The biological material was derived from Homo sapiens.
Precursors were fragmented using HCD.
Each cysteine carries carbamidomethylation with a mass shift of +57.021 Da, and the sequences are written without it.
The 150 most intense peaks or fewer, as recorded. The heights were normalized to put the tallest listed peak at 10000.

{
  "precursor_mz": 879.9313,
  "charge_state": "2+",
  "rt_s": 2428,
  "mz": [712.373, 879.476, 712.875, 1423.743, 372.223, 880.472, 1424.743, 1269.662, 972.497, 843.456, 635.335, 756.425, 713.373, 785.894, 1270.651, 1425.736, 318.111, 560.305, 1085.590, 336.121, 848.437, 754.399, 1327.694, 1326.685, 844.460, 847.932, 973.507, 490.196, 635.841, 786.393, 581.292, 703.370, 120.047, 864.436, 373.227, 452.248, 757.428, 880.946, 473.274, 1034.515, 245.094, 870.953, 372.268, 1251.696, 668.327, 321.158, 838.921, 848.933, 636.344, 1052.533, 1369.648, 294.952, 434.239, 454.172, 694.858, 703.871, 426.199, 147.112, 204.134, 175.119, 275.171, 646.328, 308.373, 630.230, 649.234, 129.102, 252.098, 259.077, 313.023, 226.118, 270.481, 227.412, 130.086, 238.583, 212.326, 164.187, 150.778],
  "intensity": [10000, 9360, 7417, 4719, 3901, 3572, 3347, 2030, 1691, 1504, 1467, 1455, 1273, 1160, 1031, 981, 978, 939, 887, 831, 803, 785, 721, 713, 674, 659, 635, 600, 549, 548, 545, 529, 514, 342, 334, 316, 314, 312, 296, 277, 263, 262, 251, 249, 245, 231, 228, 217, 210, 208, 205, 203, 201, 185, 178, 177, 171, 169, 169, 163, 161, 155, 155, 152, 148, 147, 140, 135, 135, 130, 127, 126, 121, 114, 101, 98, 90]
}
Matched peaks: 147.11 is y1, 204.13 is y2, 275.17 is y3, 372.22 is y4, 473.27 is y5, 560.31 is y6, 756.43 is y8, 843.46 is y9, 972.50 is y10, 1085.59 is y11, 1269.66 is y13, 635.34 is y13²⁺, 1326.69 is y14, 1423.74 is y15, 712.37 is y15²⁺, 785.89 is y16²⁺, 336.12 is b3, 490.20 is b5, 129.10 is y1-H2O, 130.09 is y1-NH3, 703.37 is y15-H2O²⁺, 318.11 is b3-H2O, 426.20 is b5-CH4SO, 847.93 is prec-CH4SO²⁺, 226.12 is internal-PAG, 245.09 is internal-M(+15.99)P, 452.25 is internal-PGPSL, 581.29 is internal-PGPSLE, 373.23 is y4 13C, 635.84 is y13²⁺ 13C, 636.34 is y13²⁺ 13C2, 703.87 is y15-H2O²⁺ 13C, 712.88 is y15²⁺ 13C, 713.37 is y15²⁺ 13C2, 757.43 is y8 13C, 786.39 is y16²⁺ 13C, 844.46 is y9 13C, 848.44 is prec-CH4SO²⁺ 13C, 848.93 is prec-CH4SO²⁺ 13C2, 973.51 is y10 13C, 1327.69 is y14 13C, 1424.74 is y15 13C, 1425.74 is y15 13C2
Suggested sequence: STM(+15.99)PGPSLESPVSTPAGK (0.99)
Mods: oxidation on M3; Chemical formula: C74H123N19O28S; Bond coverage: 14 of 17; Order taken from the database: S1-T2, P6-S7, P11-V12